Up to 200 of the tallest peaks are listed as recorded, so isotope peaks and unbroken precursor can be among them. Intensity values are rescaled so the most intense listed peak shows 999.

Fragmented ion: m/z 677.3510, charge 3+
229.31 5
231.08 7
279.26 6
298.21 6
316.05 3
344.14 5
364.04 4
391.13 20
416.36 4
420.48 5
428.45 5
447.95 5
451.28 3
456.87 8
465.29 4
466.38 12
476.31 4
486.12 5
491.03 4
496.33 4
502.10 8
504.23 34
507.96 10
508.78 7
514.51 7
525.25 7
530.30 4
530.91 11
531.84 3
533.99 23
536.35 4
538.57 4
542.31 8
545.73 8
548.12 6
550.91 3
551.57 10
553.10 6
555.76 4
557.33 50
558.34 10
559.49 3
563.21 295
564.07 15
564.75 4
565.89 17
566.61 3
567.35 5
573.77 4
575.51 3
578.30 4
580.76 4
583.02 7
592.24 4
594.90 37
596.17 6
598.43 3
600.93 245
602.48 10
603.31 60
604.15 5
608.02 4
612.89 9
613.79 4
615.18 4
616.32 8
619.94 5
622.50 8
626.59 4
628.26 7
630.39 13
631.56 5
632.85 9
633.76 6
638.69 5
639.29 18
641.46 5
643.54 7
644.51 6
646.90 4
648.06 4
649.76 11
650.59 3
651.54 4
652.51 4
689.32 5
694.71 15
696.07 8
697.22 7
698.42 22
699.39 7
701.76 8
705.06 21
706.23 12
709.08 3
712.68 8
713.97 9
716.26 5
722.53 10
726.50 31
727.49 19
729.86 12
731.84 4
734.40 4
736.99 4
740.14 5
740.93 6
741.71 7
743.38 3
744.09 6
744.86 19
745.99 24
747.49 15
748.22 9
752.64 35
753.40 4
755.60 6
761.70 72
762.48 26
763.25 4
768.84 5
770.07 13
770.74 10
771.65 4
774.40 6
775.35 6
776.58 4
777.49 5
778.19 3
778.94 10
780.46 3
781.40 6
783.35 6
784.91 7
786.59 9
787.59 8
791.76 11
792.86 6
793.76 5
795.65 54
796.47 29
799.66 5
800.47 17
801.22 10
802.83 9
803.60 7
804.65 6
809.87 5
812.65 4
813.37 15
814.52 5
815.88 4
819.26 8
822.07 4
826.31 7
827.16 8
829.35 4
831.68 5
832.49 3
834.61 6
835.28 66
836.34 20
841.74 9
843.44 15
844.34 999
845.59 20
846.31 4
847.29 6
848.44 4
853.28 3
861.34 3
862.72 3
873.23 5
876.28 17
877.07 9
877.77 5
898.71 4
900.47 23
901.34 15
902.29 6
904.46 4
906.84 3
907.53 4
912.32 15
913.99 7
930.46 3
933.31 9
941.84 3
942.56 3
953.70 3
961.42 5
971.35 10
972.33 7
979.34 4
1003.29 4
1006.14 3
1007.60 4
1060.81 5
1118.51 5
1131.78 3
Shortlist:
1) DDIPTTKEAFWYRKLF: very strong, 99%
Modified residues: none; Chemical formula: C97H140N22O26; Calculated mass: 2029.0309 Da; Precursor error: +0.1 ppm; Matched intensity: 49%; Bonds covered: 5 of 15; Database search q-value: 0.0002; Source protein: Probable asparagine synthetase [glutamine-hydrolyzing] (asn1, P78753); Protein's organism: Schizosaccharomyces pombe; Order not fixed by the main ion series: T5-E8, A9-W11, Y12-F16
Peaks accounted for:
726.50,y5
795.65,y12++
844.34,y13++
600.93,y14+++
900.47,b8
563.21,y4 or y13+++
901.34,b8 iso1

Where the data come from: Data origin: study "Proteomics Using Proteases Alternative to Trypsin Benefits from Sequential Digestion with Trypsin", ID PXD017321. Derived from Schizosaccharomyces pombe OY26. Experimental condition: strain: oy26; material: whole cell lysate; extract: in-gel digest with AspN. Cleaved with Asp-N. How were the spectra acquired? On LTQ Orbitrap Elite, using CID. Fragment tolerance: 0.5 m/z.